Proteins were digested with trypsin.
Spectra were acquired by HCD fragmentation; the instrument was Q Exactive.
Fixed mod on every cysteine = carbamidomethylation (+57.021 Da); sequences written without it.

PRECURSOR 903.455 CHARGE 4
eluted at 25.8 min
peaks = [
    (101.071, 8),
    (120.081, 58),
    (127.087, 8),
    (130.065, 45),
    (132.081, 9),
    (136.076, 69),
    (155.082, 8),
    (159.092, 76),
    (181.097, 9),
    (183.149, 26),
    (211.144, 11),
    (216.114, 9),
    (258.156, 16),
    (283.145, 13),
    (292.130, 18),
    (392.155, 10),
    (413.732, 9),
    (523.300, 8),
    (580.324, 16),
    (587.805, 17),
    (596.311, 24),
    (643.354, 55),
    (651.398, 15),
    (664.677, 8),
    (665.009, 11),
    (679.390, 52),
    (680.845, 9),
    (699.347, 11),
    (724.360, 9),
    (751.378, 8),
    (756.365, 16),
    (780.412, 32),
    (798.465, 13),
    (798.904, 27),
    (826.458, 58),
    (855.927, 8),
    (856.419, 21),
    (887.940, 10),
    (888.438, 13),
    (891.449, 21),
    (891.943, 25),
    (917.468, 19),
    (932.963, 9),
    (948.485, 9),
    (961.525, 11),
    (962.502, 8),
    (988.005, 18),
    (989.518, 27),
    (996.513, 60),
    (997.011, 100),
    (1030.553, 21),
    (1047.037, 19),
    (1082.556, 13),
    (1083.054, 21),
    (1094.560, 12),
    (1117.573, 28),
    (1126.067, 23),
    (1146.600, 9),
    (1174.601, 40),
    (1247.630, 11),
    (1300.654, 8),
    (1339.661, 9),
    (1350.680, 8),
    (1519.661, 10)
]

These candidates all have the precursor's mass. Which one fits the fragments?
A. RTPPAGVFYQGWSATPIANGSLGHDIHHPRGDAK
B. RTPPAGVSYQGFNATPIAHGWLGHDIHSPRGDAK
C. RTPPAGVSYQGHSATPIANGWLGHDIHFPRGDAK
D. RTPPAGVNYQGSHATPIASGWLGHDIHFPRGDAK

RTPPAGVFYQGWSATPIANGSLGHDIHHPRGDAK, listed as A. Compare the matched b and y ions: 26 for A, 7 for B, 5 for C and 5 for D.

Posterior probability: 99%
Marked peaks: {"Imm-Q": 101.071, "Imm-F": 120.081, "Imm-Y": 136.076, "Imm-W": 159.092, "internal PI-CO": 183.149, "internal PI": 211.144, "b(2)+": 258.156, "internal YQ": 292.130, "b(8)++": 413.732, "b(5)+": 523.300, "b(6)+": 580.324, "b(11)++": 587.805, "y(6)+": 643.354, "a(7)+": 651.398, "y(19)+++": 664.677, "y(19)+++ 13C": 665.009, "b(7)+": 679.390, "b(12)++": 680.845, "b(13)++": 724.360, "y(7)+": 780.412, "a(8)+": 798.465, "y(15)++": 798.904, "b(8)+": 826.458, "y(16)++": 855.927, "y(17)++": 891.449, "y(17)++ 13C": 891.943, "y(8)+": 917.468, "a(9)+": 961.525, "y(19)-NH3++": 988.005, "b(9)+": 989.518, "y(19)++": 996.513, "y(19)++ 13C": 997.011, "y(9)+": 1030.553, "y(20)++": 1047.037, "y(21)++": 1082.556, "y(21)++ 13C": 1083.054, "b(10)+": 1117.573, "y(22)++": 1126.067, "a(11)+": 1146.600, "b(11)+": 1174.601, "y(24)++": 1247.630, "y(12)+": 1339.661}